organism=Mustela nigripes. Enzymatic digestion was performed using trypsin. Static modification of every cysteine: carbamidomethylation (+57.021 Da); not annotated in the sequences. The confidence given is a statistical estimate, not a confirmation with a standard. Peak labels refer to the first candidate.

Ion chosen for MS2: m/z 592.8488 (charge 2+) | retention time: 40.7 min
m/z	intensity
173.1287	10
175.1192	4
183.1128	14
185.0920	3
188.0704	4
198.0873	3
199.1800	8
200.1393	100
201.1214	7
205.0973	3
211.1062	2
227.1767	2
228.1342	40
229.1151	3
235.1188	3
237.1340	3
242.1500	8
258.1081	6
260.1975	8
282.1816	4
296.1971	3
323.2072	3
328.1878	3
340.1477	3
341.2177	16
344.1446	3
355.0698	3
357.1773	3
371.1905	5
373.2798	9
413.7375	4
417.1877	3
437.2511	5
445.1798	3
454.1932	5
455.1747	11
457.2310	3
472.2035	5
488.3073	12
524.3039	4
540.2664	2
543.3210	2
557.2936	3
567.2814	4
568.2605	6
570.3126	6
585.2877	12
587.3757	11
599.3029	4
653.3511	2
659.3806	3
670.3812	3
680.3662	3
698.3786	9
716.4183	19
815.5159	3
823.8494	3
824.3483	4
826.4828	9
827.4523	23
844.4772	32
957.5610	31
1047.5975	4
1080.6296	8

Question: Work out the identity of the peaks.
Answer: 260.1975 -> y2; 373.2798 -> y3; 488.3073 -> y4; 587.3757 -> y5; 716.4183 -> y6; 844.4772 -> y7; 957.5610 -> y8; 228.1342 -> b2; 341.2177 -> b3; 827.4523 -> y7-NH3; 413.7375 -> y7-H2O++; 211.1062 -> b2-NH3; 323.2072 -> b3-H2O; 680.3662 -> b6-NH3; 200.1393 -> a2; 199.1800 -> int(LI-CO); 227.1767 -> int(LI); 242.1500 -> int(IQ); 258.1081 -> int(QE); 328.1878 -> int(VDL); 344.1446 -> int(EVD); 357.1773 -> int(QEV); 371.1905 -> int(IQE); 457.2310 -> int(EVDL); 472.2035 -> int(QEVD)

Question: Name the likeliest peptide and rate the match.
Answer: {"NLIQEVDLLK": "firm"}

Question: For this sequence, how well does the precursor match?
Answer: Using the theoretical m/z of 592.8479, one obtains an error of +1.5 ppm.

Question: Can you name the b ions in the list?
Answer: b2 and b3.

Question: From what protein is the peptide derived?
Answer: Tektin (TEKT5, M3YT93, Mustela putorius), residues 217 to 226.

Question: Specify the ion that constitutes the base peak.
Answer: That peak, m/z 200.1393, is a2: the first 2 residues (NL), charge 1+, minus CO.